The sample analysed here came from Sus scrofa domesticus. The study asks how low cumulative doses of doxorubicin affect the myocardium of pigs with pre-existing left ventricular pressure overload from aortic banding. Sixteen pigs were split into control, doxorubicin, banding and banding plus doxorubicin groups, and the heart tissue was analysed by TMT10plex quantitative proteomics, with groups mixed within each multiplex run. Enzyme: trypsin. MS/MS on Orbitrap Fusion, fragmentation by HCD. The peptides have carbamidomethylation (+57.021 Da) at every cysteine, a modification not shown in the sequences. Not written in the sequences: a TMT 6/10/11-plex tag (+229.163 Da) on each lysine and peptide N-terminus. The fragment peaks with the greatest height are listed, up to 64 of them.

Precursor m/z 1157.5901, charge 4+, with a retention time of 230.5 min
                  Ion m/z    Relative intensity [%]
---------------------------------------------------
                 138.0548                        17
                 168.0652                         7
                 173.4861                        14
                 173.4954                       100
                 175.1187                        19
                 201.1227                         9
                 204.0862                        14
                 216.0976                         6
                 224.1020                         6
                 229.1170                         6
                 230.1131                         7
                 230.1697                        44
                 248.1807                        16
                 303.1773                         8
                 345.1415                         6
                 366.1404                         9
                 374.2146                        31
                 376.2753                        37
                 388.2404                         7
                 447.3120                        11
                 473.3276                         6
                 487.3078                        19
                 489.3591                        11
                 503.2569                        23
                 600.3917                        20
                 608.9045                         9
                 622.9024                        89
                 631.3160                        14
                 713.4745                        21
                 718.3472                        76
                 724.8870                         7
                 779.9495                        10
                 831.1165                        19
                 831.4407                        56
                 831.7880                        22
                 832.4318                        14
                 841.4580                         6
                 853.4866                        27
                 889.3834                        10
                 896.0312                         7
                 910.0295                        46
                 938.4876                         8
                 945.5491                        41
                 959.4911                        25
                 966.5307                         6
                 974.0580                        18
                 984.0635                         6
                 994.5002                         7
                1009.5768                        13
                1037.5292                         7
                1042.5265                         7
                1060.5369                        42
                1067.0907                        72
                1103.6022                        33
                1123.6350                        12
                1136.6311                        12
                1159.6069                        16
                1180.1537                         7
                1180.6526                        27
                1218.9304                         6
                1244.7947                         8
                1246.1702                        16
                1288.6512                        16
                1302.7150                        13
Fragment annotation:
m/z 175.1187: y1
m/z 303.1773: y2
m/z 374.2146: y3
m/z 503.2569: y4
m/z 631.3160: y5
m/z 718.3472: y6
m/z 959.4911: y8
m/z 1060.5369: y9
m/z 1159.6069: y10
m/z 1288.6512: y11
m/z 388.2404: b2
m/z 487.3078: b3
m/z 600.3917: b4
m/z 713.4745: b5
m/z 1244.7947: b8
m/z 622.9024: b8++
m/z 779.9495: b11++
m/z 853.4866: b12++
m/z 910.0295: b13++
m/z 945.5491: b14++
m/z 974.0580: b15++
m/z 1009.5768: b16++
m/z 1067.0907: b17++
m/z 1123.6350: b18++
m/z 1180.6526: b19++
m/z 1246.1702: b20++
m/z 1302.7150: b21++
m/z 1042.5265: y9-H2O
m/z 201.1227: int. IS
m/z 216.0976: int. SQ
m/z 229.1170: int. DI
m/z 230.1131: int. TQ
m/z 345.1415: int. SQE
m/z 230.1697: cleaved tag
Candidate peptides:
1. SAVLISSKPGCFIAGADINMLSACTTSQEVTQISQEAQR: 99%
Mods: only the fixed ones
Molecular formula: C190[13C]8H330N52[15N]2O66S3
Precursor mass error: -4.0 ppm
Explained intensity: 62%
Bond coverage: 26 of 38